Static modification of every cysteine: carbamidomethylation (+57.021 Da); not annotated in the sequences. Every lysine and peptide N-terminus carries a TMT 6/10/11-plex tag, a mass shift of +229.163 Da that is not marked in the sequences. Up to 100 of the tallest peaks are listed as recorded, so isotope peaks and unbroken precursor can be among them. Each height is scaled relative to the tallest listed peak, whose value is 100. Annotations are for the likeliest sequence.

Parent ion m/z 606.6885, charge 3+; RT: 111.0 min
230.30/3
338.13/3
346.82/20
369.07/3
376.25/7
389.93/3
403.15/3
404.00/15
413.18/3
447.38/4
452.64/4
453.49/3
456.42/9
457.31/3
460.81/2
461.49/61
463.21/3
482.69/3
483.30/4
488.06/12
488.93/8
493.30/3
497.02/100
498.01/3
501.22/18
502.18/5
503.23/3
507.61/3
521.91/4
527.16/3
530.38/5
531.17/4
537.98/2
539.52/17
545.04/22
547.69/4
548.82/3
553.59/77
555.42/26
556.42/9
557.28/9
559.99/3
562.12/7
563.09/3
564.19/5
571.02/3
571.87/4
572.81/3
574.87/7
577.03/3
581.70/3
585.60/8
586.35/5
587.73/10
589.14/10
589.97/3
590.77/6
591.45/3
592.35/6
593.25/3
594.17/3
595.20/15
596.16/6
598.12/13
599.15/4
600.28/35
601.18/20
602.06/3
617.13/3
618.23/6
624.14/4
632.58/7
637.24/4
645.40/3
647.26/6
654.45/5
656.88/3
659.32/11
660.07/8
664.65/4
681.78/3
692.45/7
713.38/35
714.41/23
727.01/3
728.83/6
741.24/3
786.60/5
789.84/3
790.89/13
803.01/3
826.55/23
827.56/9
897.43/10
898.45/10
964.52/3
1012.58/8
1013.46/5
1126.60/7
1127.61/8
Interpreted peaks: y2 = 338.13, y3 = 501.22, y4 = 600.28, y5 = 713.38, y6 = 826.55, y7 = 897.43, y8 = 1012.58, y9 = 1126.60, b2 = 456.42, b3 = 555.42, b4 = 692.45, b4++ = 346.82, b5++ = 404.00, b6++ = 461.49, b7++ = 497.02, b8++ = 553.59, b10++ = 659.32, b2 isotope = 457.31, y3 isotope = 502.18, b3 isotope = 556.42, y6 isotope = 827.56, y8 isotope = 1013.46
Shortlist:
1. LLVHNDALLVYYR | confident, 99%
Molecular formula: C83[13C]4H137N20[15N]O21
Share of listed intensity explained: 53%
Precursor neutral mass: 1817.044 Da
Stretches of unproven order: L1-L2, Y12-R13

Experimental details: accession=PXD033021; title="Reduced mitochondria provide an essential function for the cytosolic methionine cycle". The biological material was derived from Paratrimastix pyriformis. Sample details: material: cells; tmt channels: differential centrifugation subcellular fractions (LOPIT). Digested with trypsin. Setup: Orbitrap Fusion, CID. Fragment tolerance: 0.5 m/z.